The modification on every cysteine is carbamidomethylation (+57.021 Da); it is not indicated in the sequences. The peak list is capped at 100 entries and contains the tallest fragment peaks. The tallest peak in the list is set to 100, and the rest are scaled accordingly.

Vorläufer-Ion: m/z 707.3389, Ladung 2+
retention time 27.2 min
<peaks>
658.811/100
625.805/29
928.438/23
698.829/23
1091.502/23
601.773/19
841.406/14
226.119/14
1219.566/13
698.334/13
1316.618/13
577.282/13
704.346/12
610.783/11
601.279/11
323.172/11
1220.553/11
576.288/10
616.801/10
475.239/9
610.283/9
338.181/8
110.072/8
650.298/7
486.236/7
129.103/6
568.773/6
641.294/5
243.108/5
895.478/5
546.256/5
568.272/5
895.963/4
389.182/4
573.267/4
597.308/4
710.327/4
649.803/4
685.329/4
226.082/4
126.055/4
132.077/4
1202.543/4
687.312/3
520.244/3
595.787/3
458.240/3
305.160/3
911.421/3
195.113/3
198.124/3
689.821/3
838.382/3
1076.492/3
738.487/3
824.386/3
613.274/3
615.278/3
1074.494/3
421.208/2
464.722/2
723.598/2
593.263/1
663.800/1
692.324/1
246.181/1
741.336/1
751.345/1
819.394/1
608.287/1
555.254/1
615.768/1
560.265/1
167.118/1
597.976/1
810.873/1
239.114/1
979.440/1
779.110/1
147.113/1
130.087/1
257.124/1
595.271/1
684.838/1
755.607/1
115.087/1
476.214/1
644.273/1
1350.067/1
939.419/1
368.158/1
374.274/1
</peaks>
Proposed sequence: PPQYSHQTHRY
Posterior probability: 99%
Chemical formula: C63H88N20O18 | Theoretical neutral mass: 1412.6585 Da | Mass error: +3.3 ppm | Backbone bonds with an ion: 10 of 10 | Protein's organism: Homo sapiens
Explained peaks: imm H at 110.072 | a_2 at 167.118 | b_2 at 195.113 | int PQ-CO at 198.124 | int PQ at 226.119 | int TH at 239.114 | b_3-H2O at 305.160 | b_3 at 323.172 | y_2 at 338.181 | int PQY at 389.182 | y_6^2+ at 421.208 | a_4 at 458.240 | y_7^2+ at 464.722 | y_3 at 475.239 | int PQYS at 476.214 | b_4 at 486.236 | y_8^2+ at 546.256 | b_5-H2O at 555.254 | b_5 at 573.267 | y_4 at 576.288 | y_9-H2O^2+ at 601.279 | y_9-NH3^2+ at 601.773 | b_10-NH3^2+ at 608.287 | y_9^2+ at 610.283 | y_9^2+ isotope at 610.783 | int PQYSH at 613.274 | b_10^2+ at 616.801 | y_10-H2O^2+ at 649.803 | y_10-NH3^2+ at 650.298 | y_10^2+ at 658.811 | y_5-NH3 at 687.312 | b_6-H2O at 692.324 | precursor-H2O^2+ at 698.334 | precursor-NH3^2+ at 698.829 | y_5 at 704.346 | b_6 at 710.327 | int PQYSHQ at 741.336 | y_6-NH3 at 824.386 | b_7 at 838.382 | y_6 at 841.406 | y_7-NH3 at 911.421 | y_7 at 928.438 | b_9 at 1076.492 | y_8 at 1091.502 | y_9-NH3 at 1202.543 | y_9 at 1219.566 | y_10 at 1316.618

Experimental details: Taxon: Homo sapiens. The experiment used HCD for fragmentation.